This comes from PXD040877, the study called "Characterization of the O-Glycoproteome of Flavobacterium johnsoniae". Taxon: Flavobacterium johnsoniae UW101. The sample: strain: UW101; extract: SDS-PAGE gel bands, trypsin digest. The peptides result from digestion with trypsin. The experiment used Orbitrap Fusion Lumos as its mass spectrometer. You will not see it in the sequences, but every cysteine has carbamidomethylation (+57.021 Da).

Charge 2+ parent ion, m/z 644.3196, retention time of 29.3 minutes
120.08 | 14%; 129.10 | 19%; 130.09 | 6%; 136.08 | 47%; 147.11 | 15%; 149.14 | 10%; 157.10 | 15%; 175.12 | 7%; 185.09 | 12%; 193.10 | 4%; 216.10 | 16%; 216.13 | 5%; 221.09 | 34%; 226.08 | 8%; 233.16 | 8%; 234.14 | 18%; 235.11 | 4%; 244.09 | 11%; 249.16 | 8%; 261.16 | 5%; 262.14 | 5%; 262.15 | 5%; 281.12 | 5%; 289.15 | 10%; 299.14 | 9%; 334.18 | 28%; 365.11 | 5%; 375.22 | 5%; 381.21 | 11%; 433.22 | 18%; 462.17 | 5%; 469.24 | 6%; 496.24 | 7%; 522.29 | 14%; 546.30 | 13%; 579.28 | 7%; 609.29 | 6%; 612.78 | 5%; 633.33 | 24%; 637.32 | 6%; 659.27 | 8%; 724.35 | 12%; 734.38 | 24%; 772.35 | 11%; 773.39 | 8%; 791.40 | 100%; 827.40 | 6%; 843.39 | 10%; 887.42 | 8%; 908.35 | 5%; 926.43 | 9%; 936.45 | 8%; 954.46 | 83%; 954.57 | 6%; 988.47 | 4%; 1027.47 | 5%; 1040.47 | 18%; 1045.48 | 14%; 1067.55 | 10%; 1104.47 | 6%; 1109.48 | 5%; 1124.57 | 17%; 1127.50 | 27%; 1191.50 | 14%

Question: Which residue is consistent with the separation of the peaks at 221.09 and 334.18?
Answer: The difference is 113.09, which corresponds to leucine or isoleucine (L/I), residue mass 113.08.

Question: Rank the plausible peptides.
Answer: YGLYGTSLGNSR
Match probability: 99%
Runners-up: none found

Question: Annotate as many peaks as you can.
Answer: {"136.08": "immonium Y", "175.12": "y_1", "193.10": "a_2", "221.09": "b_2", "262.15": "y_2", "334.18": "b_3", "433.22": "y_4", "546.30": "y_5", "633.33": "y_6", "734.38": "y_7", "773.39": "y_8-18", "791.40": "y_8", "936.45": "y_9-18", "954.46": "y_9", "1067.55": "y_10", "1124.57": "y_11"}
Probably co-isolated: NEGTYSDFIDK, 2+, precursor 644.79. Ions: y_1 147.11, b_2 244.09, y_2 262.14, y_3 375.22, y_4 522.29, y_5 637.32, y_6 724.35, y_7 887.42, y_9 1045.48